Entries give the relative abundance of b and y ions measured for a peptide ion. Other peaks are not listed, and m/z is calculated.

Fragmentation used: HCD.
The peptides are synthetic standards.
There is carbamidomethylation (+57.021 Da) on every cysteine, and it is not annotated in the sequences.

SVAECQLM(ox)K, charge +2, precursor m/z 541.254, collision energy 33
895.401|100 "y7"
824.364|23 "y6"
695.321|50 "y5"
535.291|11 "y4"
407.232|21 "y3"
348.164|7 "y5++"
294.148|34 "y2"
258.145|21 "b3"
187.108|77 "b2"
147.113|32 "y1"

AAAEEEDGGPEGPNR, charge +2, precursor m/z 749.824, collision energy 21
1356.566|6 "y13"
1324.529|7 "b14"
1285.529|12 "y12"
1210.486|1 "b13"
1156.487|43 "y11"
1113.433|12 "b12"
1056.412|39 "b11"
1027.444|52 "y10"
927.369|2 "b10"
898.401|63 "y9"
830.316|40 "b9"
783.374|72 "y8"
773.295|23 "b8"
726.353|47 "y7"
716.273|47 "b7"
714.305|11 "y14++"
678.787|94 "y13++"
669.331|76 "y6"
643.268|38 "y12++"
601.246|34 "b6"
578.747|7 "y11++"
572.279|4 "y5"
514.226|1 "y10++"
472.204|38 "b5"
443.236|100 "y4"
386.215|35 "y3"
343.161|41 "b4"
289.162|4 "y2"
214.119|23 "b3"
175.119|16 "y1"
143.081|13 "b2"

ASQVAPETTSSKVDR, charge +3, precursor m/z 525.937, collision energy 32
1190.601|3 "y11"
1119.564|10 "y10"
1022.511|9 "y9"
893.469|16 "y8"
792.421|10 "y7"
752.884|1 "y14++"
709.368|1 "y13++"
701.346|5 "b14++"
691.373|7 "y6"
645.338|11 "y12++"
604.341|4 "y5"
595.804|57 "y11++"
560.286|100 "y10++"
517.309|1 "y4"
511.759|6 "y9++"
457.241|2 "b5"
447.238|7 "y8++"
396.714|2 "y7++"
389.214|3 "y3"
386.203|4 "b4"
346.190|1 "y6++"
290.146|1 "y2"
287.135|8 "b3"
175.119|6 "y1"
159.076|4 "b2"

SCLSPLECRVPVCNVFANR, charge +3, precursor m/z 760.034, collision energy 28
1202.566|1 "b10"
1175.599|1 "y10"
1076.531|3 "y9"
1016.017|1 "y17++"
959.475|1 "y16++"
915.959|100 "y15++"
880.409|3 "y7"
867.432|4 "y14++"
810.890|6 "y13++"
746.369|6 "y12++"
720.379|1 "y6"
666.354|1 "y11++"
658.323|1 "b6"
606.336|1 "y5"
588.303|1 "y10++"
545.239|1 "b5"
538.769|2 "y9++"
507.267|3 "y4"
448.186|5 "b4"
361.154|1 "b3"
360.199|1 "y3"
248.070|2 "b2"
175.119|2 "y1"

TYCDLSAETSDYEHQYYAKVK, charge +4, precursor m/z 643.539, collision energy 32
1165.600|5 "y9"
1036.557|15 "y8"
1016.487|5 "y17++"
959.945|13 "y16++"
940.372|6 "b8"
916.429|24 "y15++"
899.499|15 "y7"
880.910|31 "y14++"
816.389|100 "y13++"
811.329|7 "b7"
771.440|13 "y6"
765.865|83 "y12++"
740.292|10 "b6"
664.835|41 "y10++"
653.260|12 "b5"
608.377|16 "y5"
583.304|9 "y9++"
540.176|36 "b4"
518.782|20 "y8++"
510.912|3 "y12+++"
445.313|11 "y4"
425.149|6 "b3"
374.276|11 "y3"
265.118|32 "b2"
246.181|25 "y2"
147.113|29 "y1"

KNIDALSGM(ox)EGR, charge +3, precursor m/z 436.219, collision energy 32
799.431|3 "b8"
765.356|1 "y7"
742.409|1 "b7"
655.377|20 "b6"
652.272|65 "y6"
565.240|44 "y5"
542.293|100 "b5"
538.258|1 "b10++"
508.218|19 "y4"
471.256|21 "b4"
371.708|3 "b7++"
361.183|39 "y3"
356.229|14 "b3"
326.640|8 "y6++"
283.124|6 "y5++"
271.650|1 "b5++"
254.613|8 "y4++"
243.145|8 "b2"
236.132|2 "b4++"
232.140|29 "y2"
181.095|1 "y3++"
175.119|7 "y1"

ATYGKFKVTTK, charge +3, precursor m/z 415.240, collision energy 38
908.556|36 "y8"
851.535|11 "y7"
723.440|100 "y6"
668.340|3 "b6"
576.372|55 "y5"
536.313|21 "y9++"
454.782|39 "y8++"
448.277|70 "y4"
426.271|11 "y7++"
362.224|2 "y6++"
349.208|90 "y3"
288.689|3 "y5++"
248.160|71 "y2"
175.108|9 "y3++"
173.092|38 "b2"
147.113|94 "y1"

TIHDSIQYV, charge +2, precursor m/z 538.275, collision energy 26
958.463|23 "b8"
795.400|100 "b7"
667.341|27 "b6"
554.257|11 "b5"
479.735|9 "b8++"
467.225|6 "b4"
409.208|2 "y3"
398.203|12 "b7++"
352.198|5 "b3"
334.174|1 "b6++"
281.150|68 "y2"
118.086|19 "y1"

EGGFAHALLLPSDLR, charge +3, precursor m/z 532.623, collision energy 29
1009.547|3 "b10"
997.604|1 "y9"
926.567|1 "y8"
896.462|16 "b9"
813.483|3 "y7"
783.378|8 "b8"
733.909|2 "y14++"
705.399|1 "y13++"
700.399|8 "y6"
676.888|1 "y12++"
670.294|3 "b7"
603.354|1 "y11++"
599.257|1 "b6"
597.319|1 "b12++"
587.315|100 "y5"
567.835|1 "y10++"
490.262|11 "y4"
448.735|1 "b9++"
403.230|3 "y3"
392.193|1 "b8++"
350.703|3 "y6++"
335.651|1 "b7++"
294.161|45 "y5++"
288.203|28 "y2"
187.071|1 "b2"
175.119|2 "y1"

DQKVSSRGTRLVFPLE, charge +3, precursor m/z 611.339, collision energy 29
842.978|43 "b15++"
794.962|50 "y14++"
737.910|100 "b13++"
730.915|39 "y13++"
681.380|15 "y12++"
664.376|9 "b12++"
637.864|1 "y11++"
614.841|2 "b11++"
594.348|1 "y10++"
558.299|1 "b10++"
505.266|3 "y4"
471.256|3 "b4"
401.214|1 "b7++"
372.188|2 "b3"
358.197|12 "y3"
261.145|2 "y2"
244.093|12 "b2"
148.060|50 "y1"